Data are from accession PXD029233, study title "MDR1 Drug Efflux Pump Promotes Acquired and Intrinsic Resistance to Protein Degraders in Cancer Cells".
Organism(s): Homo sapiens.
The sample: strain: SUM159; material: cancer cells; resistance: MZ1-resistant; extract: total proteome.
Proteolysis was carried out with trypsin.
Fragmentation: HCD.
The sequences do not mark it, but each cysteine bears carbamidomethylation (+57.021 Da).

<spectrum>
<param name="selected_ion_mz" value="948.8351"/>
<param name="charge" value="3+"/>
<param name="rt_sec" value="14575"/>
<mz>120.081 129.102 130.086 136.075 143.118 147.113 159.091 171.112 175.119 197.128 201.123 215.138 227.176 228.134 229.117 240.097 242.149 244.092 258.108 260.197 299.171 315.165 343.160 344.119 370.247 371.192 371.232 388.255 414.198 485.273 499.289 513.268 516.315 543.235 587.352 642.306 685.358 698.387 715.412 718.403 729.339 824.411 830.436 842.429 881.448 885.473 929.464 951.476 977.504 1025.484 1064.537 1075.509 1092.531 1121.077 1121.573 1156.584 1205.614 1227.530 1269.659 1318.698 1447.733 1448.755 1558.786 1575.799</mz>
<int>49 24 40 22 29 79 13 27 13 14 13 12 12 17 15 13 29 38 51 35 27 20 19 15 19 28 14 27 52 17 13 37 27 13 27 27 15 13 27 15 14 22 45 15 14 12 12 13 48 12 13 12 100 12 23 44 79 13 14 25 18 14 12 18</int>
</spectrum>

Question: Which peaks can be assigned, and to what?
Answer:
m/z 147.113: y1 +K
m/z 260.197: y2 +I
m/z 388.255: y3 +Q
m/z 516.315: y4 +Q
m/z 587.352: y5 +A
m/z 715.412: y6 +Q
m/z 830.436: y7 +D
m/z 977.504: y8 +F
m/z 1092.531: y9 +D
m/z 1205.614: y10 +L
m/z 1318.698: y11 +I
m/z 1447.733: y12 +E
m/z 1575.799: y13 +Q
m/z 171.112: b2 +AV
m/z 299.171: b3 +Q
m/z 414.198: b4 +D
m/z 513.268: b5 +V
m/z 642.306: b6 +E
m/z 729.339: b7 +S
m/z 842.429: b8 +L
m/z 929.464: b9 +S
m/z 1156.584: b11 +NL
m/z 1269.659: b12 +I
m/z 129.102: y1-H2O
m/z 130.086: y1-NH3
m/z 370.247: y3-H2O
m/z 371.232: y3-NH3
m/z 499.289: y4-NH3
m/z 698.387: y6-NH3
m/z 1075.509: y9-NH3
m/z 1558.786: y13-NH3
m/z 824.411: b8-H2O
m/z 1025.484: b10-H2O
m/z 143.118: a2
m/z 485.273: a5
m/z 201.123: internal SL
m/z 227.176: internal LI
m/z 228.134: internal VQ
m/z 229.117: internal VE
m/z 240.097: internal QE-H2O
m/z 242.149: internal IQ
m/z 244.092: internal QD
m/z 258.108: internal QE
m/z 315.165: internal LSN
m/z 343.160: internal VQD
m/z 371.192: internal IQE
m/z 120.081: Imm-F

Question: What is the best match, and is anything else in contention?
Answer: AVQDVESLSNLIQEILDFDQAQQIK - 90%

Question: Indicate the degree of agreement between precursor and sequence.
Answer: The computed m/z is 948.8257; the error is therefore +9.9 ppm.

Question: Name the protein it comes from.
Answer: E3 ubiquitin-protein ligase RNF14 (RNF14, Q9UBS8), residues 187 to 211.

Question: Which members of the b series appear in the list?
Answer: b2, b3, b4, b5, b6, b7, b8, b9, b11 and b12.

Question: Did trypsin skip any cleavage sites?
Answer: Missed sites: 0.